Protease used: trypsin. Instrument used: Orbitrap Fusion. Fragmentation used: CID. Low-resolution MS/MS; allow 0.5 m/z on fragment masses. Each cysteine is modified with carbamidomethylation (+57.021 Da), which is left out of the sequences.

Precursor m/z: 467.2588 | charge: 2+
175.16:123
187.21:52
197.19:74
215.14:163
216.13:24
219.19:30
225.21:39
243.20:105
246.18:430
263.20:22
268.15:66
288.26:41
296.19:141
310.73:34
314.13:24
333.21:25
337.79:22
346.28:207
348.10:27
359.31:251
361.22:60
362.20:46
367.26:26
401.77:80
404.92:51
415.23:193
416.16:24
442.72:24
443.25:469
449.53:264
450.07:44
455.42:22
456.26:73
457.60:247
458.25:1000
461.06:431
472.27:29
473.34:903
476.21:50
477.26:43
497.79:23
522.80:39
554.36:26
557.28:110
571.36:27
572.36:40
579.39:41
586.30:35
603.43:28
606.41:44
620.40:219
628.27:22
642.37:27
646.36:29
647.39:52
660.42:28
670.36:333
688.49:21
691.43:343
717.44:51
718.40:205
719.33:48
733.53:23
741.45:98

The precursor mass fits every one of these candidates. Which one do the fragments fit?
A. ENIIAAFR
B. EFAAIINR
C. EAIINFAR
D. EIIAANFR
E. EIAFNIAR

Option E.

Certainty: 98%
Peaks accounted for: y1 (175.16), a2 (215.14), b2-H2O (225.21), b2 (243.20), y2 (246.18), b3-H2O (296.19), b3 (314.13), y6^2 (346.28), y3 (359.31), b4-H2O (443.25), y4-NH3 (456.26), parent-H2O^2 (458.25), y4 (473.34), b5-H2O (557.28), y5 (620.40), a6 (660.42), b6-H2O (670.36), b6 (688.49), y6 (691.43), b7-H2O (741.45)